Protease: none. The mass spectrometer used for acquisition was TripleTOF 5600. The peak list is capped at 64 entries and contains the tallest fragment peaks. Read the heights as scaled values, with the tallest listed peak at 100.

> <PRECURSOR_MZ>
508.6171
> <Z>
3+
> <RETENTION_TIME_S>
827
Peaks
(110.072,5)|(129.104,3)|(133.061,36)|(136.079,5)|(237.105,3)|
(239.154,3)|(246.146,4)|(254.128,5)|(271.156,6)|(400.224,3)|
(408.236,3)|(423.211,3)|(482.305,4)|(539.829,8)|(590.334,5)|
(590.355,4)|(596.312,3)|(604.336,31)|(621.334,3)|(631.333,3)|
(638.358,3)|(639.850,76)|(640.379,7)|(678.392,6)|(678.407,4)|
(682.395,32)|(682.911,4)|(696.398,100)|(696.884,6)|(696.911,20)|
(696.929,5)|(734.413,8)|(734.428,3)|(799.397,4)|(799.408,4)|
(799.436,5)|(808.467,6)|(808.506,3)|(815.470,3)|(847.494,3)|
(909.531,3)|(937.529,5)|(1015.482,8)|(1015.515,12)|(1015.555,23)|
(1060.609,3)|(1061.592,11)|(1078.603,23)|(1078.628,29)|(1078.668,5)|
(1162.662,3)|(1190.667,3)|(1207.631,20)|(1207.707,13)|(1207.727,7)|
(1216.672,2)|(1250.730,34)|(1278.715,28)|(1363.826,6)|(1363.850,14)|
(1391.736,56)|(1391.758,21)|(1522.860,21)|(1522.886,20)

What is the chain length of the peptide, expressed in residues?
Residue count: 13.

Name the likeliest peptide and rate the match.
NRPNRLIVDEAIN
Reliability: 99%

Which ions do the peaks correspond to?
133.061 is y1; 136.079 is b2++; 246.146 is y2; 254.128 is b2-NH3; 271.156 is b2; 482.305 is b8++; 539.829 is b9++; 604.336 is b10++; 621.334 is b5-NH3; 631.333 is b11-NH3++; 638.358 is b5; 639.850 is b11++; 696.398 is b12++; 696.884 is y12-NH3++; 696.911 is b12++ iso1; 734.413 is b6-NH3; 847.494 is b7-NH3; 1060.609 is b9-H2O; 1061.592 is b9-NH3; 1078.603 is b9; 1190.667 is b10-NH3; 1207.631 is b10; 1278.715 is b11; 1391.758 is b12

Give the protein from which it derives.
Transitional endoplasmic reticulum ATPase (VCP, P55072), residues 21 to 33.